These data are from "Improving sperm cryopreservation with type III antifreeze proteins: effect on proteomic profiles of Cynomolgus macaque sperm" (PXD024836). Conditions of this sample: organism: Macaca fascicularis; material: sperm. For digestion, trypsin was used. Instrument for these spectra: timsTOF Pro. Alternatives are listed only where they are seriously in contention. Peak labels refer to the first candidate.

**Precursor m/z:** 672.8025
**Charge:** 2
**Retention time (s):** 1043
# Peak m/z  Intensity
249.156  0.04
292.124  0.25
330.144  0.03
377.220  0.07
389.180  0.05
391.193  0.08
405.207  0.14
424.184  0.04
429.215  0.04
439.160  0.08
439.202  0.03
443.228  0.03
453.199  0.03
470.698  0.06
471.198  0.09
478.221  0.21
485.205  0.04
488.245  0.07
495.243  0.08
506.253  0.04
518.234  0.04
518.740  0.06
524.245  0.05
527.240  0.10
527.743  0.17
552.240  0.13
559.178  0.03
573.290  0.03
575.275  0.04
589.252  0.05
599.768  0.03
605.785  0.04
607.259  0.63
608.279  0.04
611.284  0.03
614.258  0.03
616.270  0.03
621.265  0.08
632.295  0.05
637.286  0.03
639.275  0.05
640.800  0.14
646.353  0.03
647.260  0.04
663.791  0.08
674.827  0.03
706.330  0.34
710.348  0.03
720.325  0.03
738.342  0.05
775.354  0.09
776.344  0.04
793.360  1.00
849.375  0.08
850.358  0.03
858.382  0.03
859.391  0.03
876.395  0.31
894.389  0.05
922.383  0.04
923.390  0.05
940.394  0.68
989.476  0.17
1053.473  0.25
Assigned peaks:
m/z 292.12: b3
m/z 391.19: y3
m/z 405.21: b4
m/z 424.18: int(YLM[Oxidation])
m/z 470.70: y8(2+)
m/z 478.22: y4
m/z 488.25: b5-CH4SO
m/z 495.24: y9-CH4SO(2+)
m/z 518.23: y9-H2O(2+)
m/z 518.74: y9-NH3(2+)
m/z 524.25: a5
m/z 527.24: y9(2+)
m/z 552.24: b5
m/z 575.28: b6-CH4SO
m/z 589.25: y5-H2O
m/z 599.77: y10-H2O(2+)
m/z 607.26: y5
m/z 621.27: b6-H2O
m/z 637.29: y11(2+)
m/z 639.28: b6
m/z 640.80: prec-CH4SO(2+)
m/z 663.79: prec-H2O(2+)
m/z 706.33: y6
m/z 710.35: a7
m/z 720.33: b7-H2O
m/z 738.34: b7
m/z 775.35: y7-H2O
m/z 776.34: y7-NH3
m/z 793.36: y7
m/z 849.38: b8-H2O
m/z 876.40: y8-CH4SO
m/z 922.38: y8-H2O
m/z 923.39: y8-NH3
m/z 940.39: y8
m/z 989.48: y9-CH4SO
m/z 1053.47: y9
ID: AGYLM[Oxidation]SVESSER
Match probability: 99%
Modifications: oxidation on M5
Monoisotopic mass: 1343.6027 Da
Matched intensity: 82%
Bond coverage: 8 of 11
Precursor neutral mass: 1343.590 Da